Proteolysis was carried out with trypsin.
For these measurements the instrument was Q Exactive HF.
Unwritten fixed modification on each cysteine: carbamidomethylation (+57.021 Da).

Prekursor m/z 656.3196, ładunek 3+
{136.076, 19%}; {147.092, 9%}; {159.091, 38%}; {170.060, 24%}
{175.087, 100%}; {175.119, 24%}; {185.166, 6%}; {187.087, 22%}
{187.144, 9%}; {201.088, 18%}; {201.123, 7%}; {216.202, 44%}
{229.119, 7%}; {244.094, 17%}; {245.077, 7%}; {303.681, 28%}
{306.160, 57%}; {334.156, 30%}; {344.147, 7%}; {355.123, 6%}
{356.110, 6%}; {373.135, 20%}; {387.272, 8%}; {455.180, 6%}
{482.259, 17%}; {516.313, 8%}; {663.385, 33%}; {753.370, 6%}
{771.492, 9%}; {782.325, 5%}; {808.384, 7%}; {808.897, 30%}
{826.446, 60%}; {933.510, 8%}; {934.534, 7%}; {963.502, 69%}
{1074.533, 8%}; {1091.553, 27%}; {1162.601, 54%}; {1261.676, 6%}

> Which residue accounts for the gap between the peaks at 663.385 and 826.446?
The gap amounts to 163.061; the matching residue is tyrosine (Y) at residue mass 163.063.

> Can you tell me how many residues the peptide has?
Peptide length = 15 residues.

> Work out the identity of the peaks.
Imm-Y at 136.076, Imm-W at 159.091, y1 at 175.119, internal EV-CO at 201.123, internal EV at 229.119, internal QD at 244.094, internal DE at 245.077, a2 at 306.160, b2 at 334.156, internal DEV at 344.147, internal QDE-H2O at 355.123, internal QDE at 373.135, y3 at 387.272, y7++ at 482.259, y4 at 516.313, y5 at 663.385, y12++ at 753.370, b12-NH3++ at 782.325, y13-NH3++ at 808.897, y6 at 826.446, y7 at 963.502, y8-NH3 at 1074.533, y8 at 1091.553, y9 at 1162.601, y10 at 1261.676

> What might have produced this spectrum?
FWQDEVAQHYFEVLR [98%]

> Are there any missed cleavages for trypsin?
None were missed.

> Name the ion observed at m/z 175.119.
m/z 175.119 is identified as y1, representing the last residue (R), charge 1+.

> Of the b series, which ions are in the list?
b2.

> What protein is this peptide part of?
M20/M25/M40 family metallo-hydrolase (IGS65_008925, A0AAX1K211), residues 13 to 27 (shared; other genes: 1).